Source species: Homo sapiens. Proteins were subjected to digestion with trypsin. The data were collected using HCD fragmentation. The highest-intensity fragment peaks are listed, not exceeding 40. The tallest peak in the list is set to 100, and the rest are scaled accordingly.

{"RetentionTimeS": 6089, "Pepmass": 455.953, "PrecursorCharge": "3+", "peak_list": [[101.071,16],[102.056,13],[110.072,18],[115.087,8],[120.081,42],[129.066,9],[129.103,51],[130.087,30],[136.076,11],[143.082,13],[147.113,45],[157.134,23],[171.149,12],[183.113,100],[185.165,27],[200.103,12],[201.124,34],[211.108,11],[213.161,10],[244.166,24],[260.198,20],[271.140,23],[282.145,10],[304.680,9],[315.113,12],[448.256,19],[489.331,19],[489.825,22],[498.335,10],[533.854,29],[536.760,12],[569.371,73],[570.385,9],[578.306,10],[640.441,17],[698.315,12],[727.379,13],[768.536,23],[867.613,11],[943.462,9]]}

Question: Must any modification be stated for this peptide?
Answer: The answer is no.

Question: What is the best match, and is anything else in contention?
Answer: {"EVAAQVKAPLVLK": "near certain, 99%"}

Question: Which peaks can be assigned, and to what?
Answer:
y11^2+: 569.371
y1-18: 129.103
y1: 147.113
a2: 201.124
y1-17: 130.087
y10^2+: 533.854
y7: 768.536
internal-AAQ: 271.140
y9-17^2+: 489.825
y2: 260.198
y6: 640.441
imm. Q: 101.071
a1: 102.056
b2-18: 211.108
y8: 867.613
y9^2+: 498.335
b3-18: 282.145

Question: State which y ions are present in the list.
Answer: y1, y2, y6, y7, y8, y9, y10 and y11.